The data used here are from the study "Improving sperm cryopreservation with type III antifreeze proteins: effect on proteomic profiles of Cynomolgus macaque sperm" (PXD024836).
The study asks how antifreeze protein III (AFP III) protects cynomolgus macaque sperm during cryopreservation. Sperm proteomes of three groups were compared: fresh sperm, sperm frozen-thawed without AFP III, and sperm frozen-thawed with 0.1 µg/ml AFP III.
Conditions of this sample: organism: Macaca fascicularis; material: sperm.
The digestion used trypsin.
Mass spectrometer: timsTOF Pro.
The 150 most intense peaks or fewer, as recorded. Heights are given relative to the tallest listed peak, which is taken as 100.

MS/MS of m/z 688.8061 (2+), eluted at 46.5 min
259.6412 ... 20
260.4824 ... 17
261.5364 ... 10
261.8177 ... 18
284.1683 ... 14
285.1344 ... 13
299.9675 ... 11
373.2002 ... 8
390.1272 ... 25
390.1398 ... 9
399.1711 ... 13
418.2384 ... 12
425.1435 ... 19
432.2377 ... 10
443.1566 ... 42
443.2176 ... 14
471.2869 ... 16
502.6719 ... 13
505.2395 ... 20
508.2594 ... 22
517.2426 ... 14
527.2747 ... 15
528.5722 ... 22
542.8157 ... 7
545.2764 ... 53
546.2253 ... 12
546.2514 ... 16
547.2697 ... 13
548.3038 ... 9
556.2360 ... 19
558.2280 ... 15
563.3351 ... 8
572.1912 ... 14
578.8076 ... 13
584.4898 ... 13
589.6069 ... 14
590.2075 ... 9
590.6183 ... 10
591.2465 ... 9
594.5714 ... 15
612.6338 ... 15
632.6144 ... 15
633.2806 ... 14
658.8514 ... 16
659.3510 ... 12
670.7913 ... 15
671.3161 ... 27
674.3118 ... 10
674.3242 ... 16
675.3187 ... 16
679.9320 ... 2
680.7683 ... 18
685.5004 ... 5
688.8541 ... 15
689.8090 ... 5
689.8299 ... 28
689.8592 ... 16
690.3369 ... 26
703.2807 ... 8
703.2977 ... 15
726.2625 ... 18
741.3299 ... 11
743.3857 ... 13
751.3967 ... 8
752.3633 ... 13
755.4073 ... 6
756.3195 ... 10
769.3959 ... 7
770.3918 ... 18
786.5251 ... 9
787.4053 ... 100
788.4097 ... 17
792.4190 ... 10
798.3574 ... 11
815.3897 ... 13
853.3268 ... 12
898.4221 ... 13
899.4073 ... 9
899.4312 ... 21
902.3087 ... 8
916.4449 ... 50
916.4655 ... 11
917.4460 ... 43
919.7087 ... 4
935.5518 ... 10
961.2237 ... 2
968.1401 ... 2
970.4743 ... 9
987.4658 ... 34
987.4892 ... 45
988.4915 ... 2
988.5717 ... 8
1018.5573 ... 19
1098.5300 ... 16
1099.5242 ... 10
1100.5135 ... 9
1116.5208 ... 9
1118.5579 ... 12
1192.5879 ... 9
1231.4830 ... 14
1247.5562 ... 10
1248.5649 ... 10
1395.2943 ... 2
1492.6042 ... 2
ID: EMEAELENFHK (prob. 99%)
PTMs: none | Formula: C59H89N15O21S | Precursor error: -7.4 ppm | Share of listed intensity explained: 36% | Bonds covered: 8 of 10 | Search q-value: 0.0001 | Specificity: one end was not made by the enzyme | Residues whose order the peaks leave open: N8-F9, H10-K11
Annotation:
284.1683,y2+
545.2764,y4+
674.3242,y5+
787.4053,y6+
916.4449,y7+
987.4892,y8+
1116.5208,y9+
1247.5562,y10+
390.1272,b3+
590.2075,b5+
703.2977,b6+
769.3959,y6-H2O+
770.3918,y6-NH3+
898.4221,y7-H2O+
899.4312,y7-NH3+
970.4743,y8-NH3+
1098.5300,y9-H2O+
443.1566,b4-H2O+
572.1912,b5-H2O+
399.1711,internal-NFH
788.4097,y6+ 13C
917.4460,y7+ 13C
988.4915,y8+ 13C
1099.5242,y9-H2O+ 13C
1248.5649,y10+ 13C